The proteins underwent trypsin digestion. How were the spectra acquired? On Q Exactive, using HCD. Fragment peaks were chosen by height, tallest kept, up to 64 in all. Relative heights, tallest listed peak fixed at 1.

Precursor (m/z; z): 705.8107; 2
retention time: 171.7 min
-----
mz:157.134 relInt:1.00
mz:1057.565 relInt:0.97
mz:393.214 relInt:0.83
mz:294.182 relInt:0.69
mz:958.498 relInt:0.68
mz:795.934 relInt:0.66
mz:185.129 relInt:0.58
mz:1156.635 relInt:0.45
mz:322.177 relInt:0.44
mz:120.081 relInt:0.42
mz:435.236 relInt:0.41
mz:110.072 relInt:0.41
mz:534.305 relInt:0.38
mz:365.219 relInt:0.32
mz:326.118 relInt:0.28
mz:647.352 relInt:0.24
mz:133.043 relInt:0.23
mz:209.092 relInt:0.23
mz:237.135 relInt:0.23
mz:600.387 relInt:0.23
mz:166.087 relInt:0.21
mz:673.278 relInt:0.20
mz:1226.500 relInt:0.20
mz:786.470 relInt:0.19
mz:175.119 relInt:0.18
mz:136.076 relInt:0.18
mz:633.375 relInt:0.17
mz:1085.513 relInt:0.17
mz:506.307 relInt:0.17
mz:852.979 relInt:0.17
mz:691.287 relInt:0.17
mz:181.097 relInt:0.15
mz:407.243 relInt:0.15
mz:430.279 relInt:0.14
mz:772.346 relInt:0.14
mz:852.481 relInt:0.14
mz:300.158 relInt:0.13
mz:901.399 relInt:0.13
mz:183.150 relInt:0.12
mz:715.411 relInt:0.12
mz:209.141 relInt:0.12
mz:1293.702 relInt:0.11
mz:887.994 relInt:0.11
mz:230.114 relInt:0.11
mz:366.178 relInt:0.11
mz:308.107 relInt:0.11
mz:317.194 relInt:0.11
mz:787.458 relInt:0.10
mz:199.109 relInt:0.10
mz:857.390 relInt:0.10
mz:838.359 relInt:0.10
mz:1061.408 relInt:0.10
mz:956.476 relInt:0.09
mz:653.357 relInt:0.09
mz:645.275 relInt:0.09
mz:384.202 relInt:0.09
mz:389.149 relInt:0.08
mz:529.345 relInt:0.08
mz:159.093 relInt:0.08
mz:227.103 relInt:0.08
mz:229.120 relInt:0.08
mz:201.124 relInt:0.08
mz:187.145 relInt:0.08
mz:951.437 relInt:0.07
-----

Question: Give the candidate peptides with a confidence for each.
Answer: ALDC[Carbamidomethyl]LFHVEC[Carbamidomethyl]F [0.99]

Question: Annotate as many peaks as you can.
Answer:
- 110.072: immonium H
- 120.081: immonium F
- 133.043: immonium C(cam)
- 157.134: a2
- 166.087: y1
- 185.129: b2
- 300.158: b3
- 308.107: y2-H2O
- 326.118: y2
- 366.178: int. HVE
- 384.202: int. FHV
- 389.149: int. LDC[Carbamidomethyl]
- 673.278: y5-H2O
- 691.287: y5
- 838.359: y6
- 857.390: b7
- 951.437: y7
- 956.476: b8
- 1085.513: b9
- 1226.500: y9

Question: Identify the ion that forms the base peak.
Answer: mz=157.134; ion=a2; description=the first 2 residues (AL), charge 1+, minus CO

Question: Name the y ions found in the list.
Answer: y1, y2, y5, y6, y7 and y9.

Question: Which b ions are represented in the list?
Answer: b2, b3, b7, b8 and b9.

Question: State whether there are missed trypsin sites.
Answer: There are none.